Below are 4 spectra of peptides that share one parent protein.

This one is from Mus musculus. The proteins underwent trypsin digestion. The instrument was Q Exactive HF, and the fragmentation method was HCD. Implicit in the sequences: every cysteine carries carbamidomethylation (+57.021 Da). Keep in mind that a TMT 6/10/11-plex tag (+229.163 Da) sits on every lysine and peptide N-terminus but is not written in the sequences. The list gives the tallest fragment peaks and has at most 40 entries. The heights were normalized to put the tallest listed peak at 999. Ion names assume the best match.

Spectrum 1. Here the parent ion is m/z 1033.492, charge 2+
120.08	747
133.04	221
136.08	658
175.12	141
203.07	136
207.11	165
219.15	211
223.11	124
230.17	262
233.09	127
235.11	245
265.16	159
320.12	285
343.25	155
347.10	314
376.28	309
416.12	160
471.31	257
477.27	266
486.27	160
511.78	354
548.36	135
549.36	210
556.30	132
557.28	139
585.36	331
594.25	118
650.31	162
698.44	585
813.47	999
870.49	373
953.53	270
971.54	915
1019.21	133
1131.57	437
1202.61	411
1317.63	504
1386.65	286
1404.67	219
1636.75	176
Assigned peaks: 265.16 = y2 +VF, 343.25 = b1 +L, 471.31 = b2 +Q, 585.36 = b3 +N, 698.44 = b4 +L, 813.47 = b5 +D, 870.49 = b6 +G, 971.54 = b7 +T, 1131.57 = b8 +C, 1202.61 = b9 +A, 1317.63 = b10 +D, 1404.67 = b11 +S, 953.53 = b7-18, 1386.65 = b11-18, 1636.75 = b13-18, 203.07 = int(DS), 207.11 = int(SF-28), 235.11 = int(SF), 347.10 = int(CAD), 120.08 = imm(F), 133.04 = imm(C(cam)), 136.08 = imm(Y), 230.17 = cleaved tag
Peptide: LQNLDGTCADSYSFVF, 99%

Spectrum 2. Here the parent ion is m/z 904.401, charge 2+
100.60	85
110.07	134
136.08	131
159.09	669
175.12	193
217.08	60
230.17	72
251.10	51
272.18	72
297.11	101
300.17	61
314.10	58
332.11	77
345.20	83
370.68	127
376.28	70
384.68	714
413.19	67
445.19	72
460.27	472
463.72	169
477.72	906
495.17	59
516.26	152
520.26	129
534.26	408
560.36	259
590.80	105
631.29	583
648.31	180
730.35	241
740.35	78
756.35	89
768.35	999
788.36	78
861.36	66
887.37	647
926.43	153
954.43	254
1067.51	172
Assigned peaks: 297.11 = y2 +YD, 516.26 = b3 +GND, 631.29 = b4 +D, 768.35 = b5 +H, 954.43 = b6 +W, 477.72 = b6^2, 1067.51 = b7 +I, 534.26 = b7^2, 590.80 = b8^2 +I, 648.31 = b9^2 +D, 756.35 = b11^2 +TD, 495.17 = y4-18, 740.35 = a5, 926.43 = a6, 217.08 = int(DT), 272.18 = int(WI-28), 300.17 = int(WI), 314.10 = int(DTD-18), 332.11 = int(DTD), 445.19 = int(IDTD), 110.07 = imm(H), 136.08 = imm(Y), 159.09 = imm(W), 230.17 = cleaved tag
Peptide: GNDDHWIIDTDYD, 99%

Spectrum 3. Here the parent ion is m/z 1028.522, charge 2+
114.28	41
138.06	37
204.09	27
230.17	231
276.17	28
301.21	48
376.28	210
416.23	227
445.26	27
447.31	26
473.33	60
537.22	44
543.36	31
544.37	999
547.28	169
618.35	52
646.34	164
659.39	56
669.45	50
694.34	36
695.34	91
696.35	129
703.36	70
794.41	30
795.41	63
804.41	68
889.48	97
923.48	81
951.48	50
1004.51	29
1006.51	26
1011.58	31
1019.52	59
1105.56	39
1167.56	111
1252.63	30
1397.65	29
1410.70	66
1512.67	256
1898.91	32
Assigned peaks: 376.28 = y1 +K, 447.31 = y2 +A, 544.37 = y3 +P, 659.39 = y4 +D, 889.48 = y6 +TE, 1004.51 = y7 +D, 1105.56 = y8 +T, 1252.63 = y9 +F, 1410.70 = y11 +GT, 301.21 = b1 +A, 416.23 = b2 +D, 547.28 = b3 +M, 646.34 = b4 +V, 804.41 = b6 +GT, 951.48 = b7 +F, 1167.56 = b9 +TD, 1397.65 = b11 +TE, 1512.67 = b12 +D, 618.35 = a4, 1019.52 = precursor-18^2, 230.17 = cleaved tag
Peptide: ADMVGTFTDTEDPAK, 99%

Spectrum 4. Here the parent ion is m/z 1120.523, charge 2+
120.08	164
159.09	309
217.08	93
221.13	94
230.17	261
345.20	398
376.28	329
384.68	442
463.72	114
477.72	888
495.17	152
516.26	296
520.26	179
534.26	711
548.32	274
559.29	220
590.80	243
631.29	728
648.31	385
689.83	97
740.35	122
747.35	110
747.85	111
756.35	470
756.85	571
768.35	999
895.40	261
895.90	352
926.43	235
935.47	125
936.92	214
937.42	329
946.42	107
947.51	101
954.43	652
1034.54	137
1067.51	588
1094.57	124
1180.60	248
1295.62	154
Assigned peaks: 516.26 = b3 +GND, 631.29 = b4 +D, 768.35 = b5 +H, 954.43 = b6 +W, 1067.51 = b7 +I, 1180.60 = b8 +I, 590.80 = b8^2, 1295.62 = b9 +D, 648.31 = b9^2, 756.35 = b11^2 +TD, 895.40 = b13^2 +YD, 689.83 = b10-18^2, 747.35 = b11-18^2, 936.92 = b14-18^2, 740.35 = a5, 926.43 = a6, 217.08 = int(DT), 495.17 = int(DTDY), 120.08 = imm(F), 159.09 = imm(W), 230.17 = cleaved tag, 747.85 = b11-18^2 iso1, 756.85 = b11^2 iso1, 895.90 = b13^2 iso1, 937.42 = b14-18^2 iso1
Peptide: GNDDHWIIDTDYDTFAL, 99%

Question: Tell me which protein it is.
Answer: Retinol-binding protein 4 (Rbp4, Q00724).

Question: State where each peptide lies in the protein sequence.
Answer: ADMVGTFTDTEDPAK (89-103), GNDDHWIIDTDYD (118-130), GNDDHWIIDTDYDTFAL (118-134), LQNLDGTCADSYSFVF (140-155).

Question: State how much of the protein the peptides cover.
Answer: Covered: 48 of 201 residues = 24%.